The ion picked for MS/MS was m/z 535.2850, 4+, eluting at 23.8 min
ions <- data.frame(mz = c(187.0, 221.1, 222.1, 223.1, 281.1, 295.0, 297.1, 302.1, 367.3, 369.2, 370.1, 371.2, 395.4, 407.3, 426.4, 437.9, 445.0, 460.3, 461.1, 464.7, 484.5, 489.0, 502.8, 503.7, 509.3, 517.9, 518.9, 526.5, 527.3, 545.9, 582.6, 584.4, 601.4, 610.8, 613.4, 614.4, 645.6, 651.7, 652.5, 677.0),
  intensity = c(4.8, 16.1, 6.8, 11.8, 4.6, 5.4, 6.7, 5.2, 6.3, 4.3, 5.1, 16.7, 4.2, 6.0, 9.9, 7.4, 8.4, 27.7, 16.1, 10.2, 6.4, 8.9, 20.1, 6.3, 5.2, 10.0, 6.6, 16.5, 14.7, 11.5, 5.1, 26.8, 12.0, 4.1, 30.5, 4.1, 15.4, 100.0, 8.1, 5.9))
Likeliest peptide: DADSDENDK[TMT6plex]GEK[TMT6plex]K[TMT6plex]
Chance of being right: 99%
Other contenders: none
Elemental formula: C80[13C]12H151N20[15N]3O34; Calculated monoisotopic mass: 2137.1107 Da; Mass error: +0.1 ppm; Intensity explained: 54%; Bonds covered: 8 of 12; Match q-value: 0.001; Residues whose order the peaks leave open: D1-A2, D8-K9, G10-E11
Assigned peaks: 367.3 -> y2++, 460.3 -> y4++, 464.7 -> y6+++, 502.8 -> y7+++, 545.9 -> y8+++, 584.4 -> y9+++, 613.4 -> y10+++, 651.7 -> y11+++, 187.0 -> b2+, 302.1 -> b3+, 371.2 -> b4-H2O+, 601.4 -> b9-H2O++

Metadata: The analysed material came from Homo sapiens. The peptides result from digestion with trypsin. How were the spectra acquired? On Orbitrap Fusion Lumos, using CID. Fragment tolerance: 0.5 m/z.